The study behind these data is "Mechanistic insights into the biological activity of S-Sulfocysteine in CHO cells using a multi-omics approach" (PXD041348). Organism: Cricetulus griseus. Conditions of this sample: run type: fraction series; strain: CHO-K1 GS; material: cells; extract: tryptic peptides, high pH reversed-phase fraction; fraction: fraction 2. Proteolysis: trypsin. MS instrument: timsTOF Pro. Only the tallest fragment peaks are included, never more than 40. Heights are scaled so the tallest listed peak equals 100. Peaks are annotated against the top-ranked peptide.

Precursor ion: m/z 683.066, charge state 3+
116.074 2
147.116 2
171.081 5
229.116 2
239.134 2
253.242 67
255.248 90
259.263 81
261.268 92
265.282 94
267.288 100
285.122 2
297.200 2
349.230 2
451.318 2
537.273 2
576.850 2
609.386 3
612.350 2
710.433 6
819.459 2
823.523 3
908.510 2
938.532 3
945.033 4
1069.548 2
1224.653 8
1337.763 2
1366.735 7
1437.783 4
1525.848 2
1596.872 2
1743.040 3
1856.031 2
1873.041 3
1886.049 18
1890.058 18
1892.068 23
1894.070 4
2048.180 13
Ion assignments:
y1 +K[TMTpro]: 451.32
y3 +SA: 609.39
y4 +T: 710.43
y5 +L: 823.52
y6 +D: 938.53
b5: 1224.65
b6 +L: 1337.76
b8 +TS: 1525.85
b9 +A: 1596.87
Hits:
* [TMTpro]-NK[TMTpro]EEDLTSAK[TMTpro] (confidence 0.90)
Modified residues: a TMTpro tag on the N-terminus, a TMTpro tag on K2 and a TMTpro tag on K10 | Explained intensity: 5% | Bond coverage: 6 of 9 | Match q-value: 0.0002 | Observed mass: 2046.176 Da